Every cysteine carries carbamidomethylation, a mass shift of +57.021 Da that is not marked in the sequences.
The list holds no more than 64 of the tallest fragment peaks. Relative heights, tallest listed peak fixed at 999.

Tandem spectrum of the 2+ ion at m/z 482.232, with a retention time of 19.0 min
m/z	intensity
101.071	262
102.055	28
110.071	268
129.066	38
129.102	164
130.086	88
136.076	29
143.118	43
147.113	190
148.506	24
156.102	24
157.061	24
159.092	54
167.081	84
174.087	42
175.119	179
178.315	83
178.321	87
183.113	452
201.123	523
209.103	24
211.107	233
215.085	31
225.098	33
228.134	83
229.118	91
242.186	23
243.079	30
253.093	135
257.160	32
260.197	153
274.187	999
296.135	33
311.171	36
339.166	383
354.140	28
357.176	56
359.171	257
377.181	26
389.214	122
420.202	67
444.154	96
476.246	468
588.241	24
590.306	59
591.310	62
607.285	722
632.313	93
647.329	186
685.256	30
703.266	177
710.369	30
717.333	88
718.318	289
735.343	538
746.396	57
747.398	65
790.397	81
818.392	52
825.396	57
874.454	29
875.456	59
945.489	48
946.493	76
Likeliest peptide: EVQMSDVR (confidence 0.99)
Modifications: none; Formula: C38H66N12O15S; Bond coverage: 6 of 7; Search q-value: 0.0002; Observed mass: 962.449 Da
Matched peaks:
  101.071 imm Q
  102.055 a1
  175.119 y1
  201.123 a2
  211.107 b2-H2O
  228.134 int(VQ)
  229.118 b2
  257.160 y2-NH3
  274.187 y2
  339.166 b3-H2O
  357.176 b3
  359.171 y6-H2O²⁺
  389.214 y3
  476.246 y4
  607.285 y5
  717.333 y6-H2O
  718.318 y6-NH3
  735.343 y6
Likely co-fragmented peptide: HDTSFDLK/2 at m/z 481.73, with y1 147.113, b2 253.093, y2 260.197, b3 354.140, b5 588.241, b6 703.266, y6 710.369, y7 825.396

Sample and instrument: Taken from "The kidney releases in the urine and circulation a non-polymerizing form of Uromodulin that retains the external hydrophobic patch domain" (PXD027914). Conditions of this sample: organism: Homo sapiens; method: Orbitrap Fusion Lumos, trypsin digest, EThcD. Digest: trypsin. Fragmentation mode: HCD.